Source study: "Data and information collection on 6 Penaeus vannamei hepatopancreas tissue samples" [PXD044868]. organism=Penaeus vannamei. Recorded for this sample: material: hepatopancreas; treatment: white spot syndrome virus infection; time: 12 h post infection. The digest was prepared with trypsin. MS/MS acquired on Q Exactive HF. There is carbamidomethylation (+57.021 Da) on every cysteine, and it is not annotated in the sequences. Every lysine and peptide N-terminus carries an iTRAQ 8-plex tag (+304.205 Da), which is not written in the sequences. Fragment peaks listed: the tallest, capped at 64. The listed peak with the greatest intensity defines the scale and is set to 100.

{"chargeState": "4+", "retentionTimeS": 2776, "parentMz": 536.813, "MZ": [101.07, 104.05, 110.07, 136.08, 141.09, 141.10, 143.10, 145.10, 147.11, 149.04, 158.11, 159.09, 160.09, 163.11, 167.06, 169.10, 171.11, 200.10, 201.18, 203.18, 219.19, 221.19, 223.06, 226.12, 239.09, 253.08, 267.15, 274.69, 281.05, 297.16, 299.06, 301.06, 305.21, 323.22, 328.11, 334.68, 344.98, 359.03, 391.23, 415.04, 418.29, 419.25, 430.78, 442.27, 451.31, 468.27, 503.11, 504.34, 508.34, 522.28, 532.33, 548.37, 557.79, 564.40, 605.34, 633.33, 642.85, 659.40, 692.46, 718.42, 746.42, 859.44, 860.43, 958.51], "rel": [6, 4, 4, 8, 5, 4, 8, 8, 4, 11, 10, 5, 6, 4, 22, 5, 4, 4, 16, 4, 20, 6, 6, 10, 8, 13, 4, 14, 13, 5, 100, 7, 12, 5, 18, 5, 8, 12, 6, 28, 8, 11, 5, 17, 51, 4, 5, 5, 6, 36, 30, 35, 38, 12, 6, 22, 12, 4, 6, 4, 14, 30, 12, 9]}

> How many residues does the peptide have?
The peptide has 14 residues.

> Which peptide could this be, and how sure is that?
HPELFDALGIAQPK, probability 99%

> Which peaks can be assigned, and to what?
101.07 → immonium Q
110.07 → immonium H
274.69 → y2(2+)
297.16 → internal-AQP
305.21 → cleaved tag
334.68 → b3(2+)
391.23 → b4(2+)
430.78 → y5(2+)
442.27 → b1
451.31 → y1
522.28 → b6(2+)
548.37 → y2
557.79 → b7(2+)
642.85 → b9(2+)
659.40 → y3-NH3

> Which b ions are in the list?
b1, b3, b4, b6, b7 and b9.